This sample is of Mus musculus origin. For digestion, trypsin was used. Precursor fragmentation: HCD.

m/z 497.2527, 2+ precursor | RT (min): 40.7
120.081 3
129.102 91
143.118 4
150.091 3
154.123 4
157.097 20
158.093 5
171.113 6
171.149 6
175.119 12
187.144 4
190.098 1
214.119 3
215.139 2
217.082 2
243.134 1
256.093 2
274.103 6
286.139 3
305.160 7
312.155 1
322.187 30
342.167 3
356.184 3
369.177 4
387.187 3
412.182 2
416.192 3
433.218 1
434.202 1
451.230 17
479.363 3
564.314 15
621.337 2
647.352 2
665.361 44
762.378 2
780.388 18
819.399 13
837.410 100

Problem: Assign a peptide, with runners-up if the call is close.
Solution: (carb)-IGDTIEFR
Match confidence: good, 90%

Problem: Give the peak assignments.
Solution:
120.081	F immonium
129.102	a1
157.097	b1
158.093	y1-NH3
175.119	y1
187.144	internal-TI-CO
214.119	b2
215.139	internal-TI
217.082	internal-DT
243.134	internal-IE
256.093	internal-GDT-H2O
274.103	internal-GDT
305.160	y2-NH3
322.187	y2
387.187	internal-GDTI
412.182	b4-H2O
433.218	y3-H2O
434.202	y3-NH3
451.230	y3
564.314	y4
647.352	y5-H2O
665.361	y5
762.378	y6-H2O
780.388	y6
837.410	y7

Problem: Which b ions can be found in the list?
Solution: b1 and b2.

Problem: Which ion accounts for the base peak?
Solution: mz=837.410; ion=y7; description=the last 7 residues (GDTIEFR), charge 1+